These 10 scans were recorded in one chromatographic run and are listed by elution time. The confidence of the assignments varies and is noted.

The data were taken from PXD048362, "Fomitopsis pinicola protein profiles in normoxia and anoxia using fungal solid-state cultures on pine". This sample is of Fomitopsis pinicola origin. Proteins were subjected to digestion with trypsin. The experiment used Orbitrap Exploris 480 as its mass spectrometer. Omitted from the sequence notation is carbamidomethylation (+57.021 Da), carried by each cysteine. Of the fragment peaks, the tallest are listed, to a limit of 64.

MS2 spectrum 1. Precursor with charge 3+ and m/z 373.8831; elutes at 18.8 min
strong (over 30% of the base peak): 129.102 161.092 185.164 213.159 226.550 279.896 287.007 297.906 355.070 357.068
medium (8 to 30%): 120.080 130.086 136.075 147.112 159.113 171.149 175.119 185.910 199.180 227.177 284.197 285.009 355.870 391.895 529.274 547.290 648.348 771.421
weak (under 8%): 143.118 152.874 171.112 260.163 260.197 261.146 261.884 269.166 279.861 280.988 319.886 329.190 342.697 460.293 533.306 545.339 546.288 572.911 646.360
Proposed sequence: unidentified
Measured neutral mass: 1118.627 Da

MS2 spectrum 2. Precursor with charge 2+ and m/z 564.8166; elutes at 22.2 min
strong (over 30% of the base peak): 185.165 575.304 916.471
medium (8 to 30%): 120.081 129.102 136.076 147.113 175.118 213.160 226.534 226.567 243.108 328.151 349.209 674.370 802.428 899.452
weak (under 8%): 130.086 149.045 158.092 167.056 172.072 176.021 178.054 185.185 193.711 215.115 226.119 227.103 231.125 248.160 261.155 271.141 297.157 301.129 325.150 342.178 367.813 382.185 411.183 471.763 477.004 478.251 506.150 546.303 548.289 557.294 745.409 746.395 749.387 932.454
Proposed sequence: LVNGAVPETTK (confident)
Monoisotopic mass: 1127.6186 Da | Precursor error: +0.0 ppm | Measured neutral mass: 1127.619 Da
Peaks accounted for: {"129.102": "y1-H2O", "130.086": "y1-NH3", "147.113": "y1", "172.072": "internal NG", "185.165": "a2", "213.160": "b2", "227.103": "internal PE", "243.108": "internal NGA", "248.160": "y2", "271.141": "internal VNG", "328.151": "internal PET", "342.178": "internal VNGA", "349.209": "y3", "478.251": "y4", "557.294": "y5-H2O", "575.304": "y5", "674.370": "y6", "745.409": "y7", "802.428": "y8", "899.452": "y9-NH3", "916.471": "y9"}

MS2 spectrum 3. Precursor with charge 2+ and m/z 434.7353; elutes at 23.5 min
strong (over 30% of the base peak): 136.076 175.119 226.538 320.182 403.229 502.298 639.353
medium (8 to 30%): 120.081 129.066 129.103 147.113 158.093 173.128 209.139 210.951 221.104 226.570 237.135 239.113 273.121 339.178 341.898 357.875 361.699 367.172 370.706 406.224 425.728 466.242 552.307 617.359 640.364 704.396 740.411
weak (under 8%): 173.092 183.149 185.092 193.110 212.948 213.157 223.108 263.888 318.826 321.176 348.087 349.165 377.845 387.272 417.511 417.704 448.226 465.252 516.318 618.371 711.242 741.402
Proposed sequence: unassigned
Measured neutral mass: 867.456 Da

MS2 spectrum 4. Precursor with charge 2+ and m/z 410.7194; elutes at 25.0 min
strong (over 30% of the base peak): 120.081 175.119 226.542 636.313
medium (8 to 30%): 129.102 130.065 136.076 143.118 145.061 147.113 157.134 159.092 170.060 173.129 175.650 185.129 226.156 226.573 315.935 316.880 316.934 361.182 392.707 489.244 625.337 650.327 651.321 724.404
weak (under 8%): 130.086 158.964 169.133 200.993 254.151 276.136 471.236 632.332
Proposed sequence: ALFQGER (likely)
Measured neutral mass: 819.424 Da
Peaks accounted for: {"120.081": "immonium F", "157.134": "a2", "175.119": "y1", "185.129": "b2", "361.182": "y3", "471.236": "y4-H2O", "489.244": "y4", "636.313": "y5"}

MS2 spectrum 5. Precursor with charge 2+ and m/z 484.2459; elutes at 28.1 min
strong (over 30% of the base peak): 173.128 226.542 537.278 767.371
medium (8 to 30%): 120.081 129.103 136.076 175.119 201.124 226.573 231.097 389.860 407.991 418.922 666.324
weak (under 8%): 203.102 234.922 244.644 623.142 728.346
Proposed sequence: SLTESFQR (probable)
Monoisotopic mass: 966.4771 Da | Precursor error: +0.2 ppm | Measured neutral mass: 966.477 Da
Peaks accounted for: {"120.081": "immonium F", "173.128": "a2", "175.119": "y1", "201.124": "b2", "203.102": "internal TE-CO", "231.097": "internal TE", "537.278": "y4", "666.324": "y5", "767.371": "y6"}

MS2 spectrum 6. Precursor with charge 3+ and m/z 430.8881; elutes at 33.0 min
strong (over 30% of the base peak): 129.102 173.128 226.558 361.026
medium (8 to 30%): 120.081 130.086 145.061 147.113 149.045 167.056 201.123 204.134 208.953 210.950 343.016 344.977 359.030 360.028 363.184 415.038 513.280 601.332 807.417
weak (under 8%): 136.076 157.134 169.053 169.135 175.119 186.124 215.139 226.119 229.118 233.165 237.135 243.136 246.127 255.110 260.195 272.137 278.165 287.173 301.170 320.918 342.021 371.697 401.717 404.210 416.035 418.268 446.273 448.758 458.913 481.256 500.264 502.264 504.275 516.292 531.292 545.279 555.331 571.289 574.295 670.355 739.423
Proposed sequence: not identified
Measured neutral mass: 1289.642 Da

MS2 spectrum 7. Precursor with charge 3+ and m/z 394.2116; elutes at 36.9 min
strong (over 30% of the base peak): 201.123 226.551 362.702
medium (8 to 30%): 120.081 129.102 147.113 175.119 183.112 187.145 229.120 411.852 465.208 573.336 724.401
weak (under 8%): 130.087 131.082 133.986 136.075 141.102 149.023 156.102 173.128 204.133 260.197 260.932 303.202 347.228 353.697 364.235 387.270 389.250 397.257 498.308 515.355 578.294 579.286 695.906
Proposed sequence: not identified
Measured neutral mass: 1179.613 Da

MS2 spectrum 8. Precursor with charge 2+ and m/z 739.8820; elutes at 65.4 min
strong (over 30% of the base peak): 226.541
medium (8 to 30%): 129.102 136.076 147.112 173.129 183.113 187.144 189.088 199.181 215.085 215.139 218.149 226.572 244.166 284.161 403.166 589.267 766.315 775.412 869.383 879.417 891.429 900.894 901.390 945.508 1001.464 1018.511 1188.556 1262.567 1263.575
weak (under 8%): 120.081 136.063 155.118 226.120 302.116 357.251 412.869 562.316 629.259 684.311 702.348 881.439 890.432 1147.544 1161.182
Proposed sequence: STMTLPQSEFIPK (probable)
Monoisotopic mass: 1477.7487 Da | Precursor error: +0.5 ppm | Measured neutral mass: 1477.749 Da
Peaks accounted for: {"120.081": "immonium F", "129.102": "y1-H2O", "147.112": "y1", "189.088": "b2", "244.166": "y2", "302.116": "b3-H2O", "357.251": "y3", "403.166": "b4-H2O", "945.508": "y8"}

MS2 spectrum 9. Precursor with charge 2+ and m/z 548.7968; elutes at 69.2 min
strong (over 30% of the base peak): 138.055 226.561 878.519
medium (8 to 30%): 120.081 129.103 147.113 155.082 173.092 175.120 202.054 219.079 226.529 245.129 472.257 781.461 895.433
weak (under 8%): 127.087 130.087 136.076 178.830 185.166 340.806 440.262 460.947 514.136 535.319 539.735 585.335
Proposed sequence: AM[Oxidation]PFVQLFK (probable)
Monoisotopic mass: 1095.5787 Da | Precursor error: +0.3 ppm | Measured neutral mass: 1095.579 Da
Peaks accounted for: {"120.081": "immonium F", "129.103": "y1-H2O", "130.087": "y1-NH3", "147.113": "y1", "155.082": "b2-CH4SO", "219.079": "b2", "472.257": "internal PFVQ", "535.319": "y4", "781.461": "y6", "878.519": "y7"}

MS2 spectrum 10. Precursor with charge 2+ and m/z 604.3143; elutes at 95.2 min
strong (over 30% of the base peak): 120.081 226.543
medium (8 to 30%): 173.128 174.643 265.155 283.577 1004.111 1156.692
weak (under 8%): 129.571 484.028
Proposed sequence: SIDSPTALASFV (possible)
Measured neutral mass: 1206.614 Da
Peaks accounted for: {"120.081": "immonium F", "173.128": "a2", "265.155": "y2"}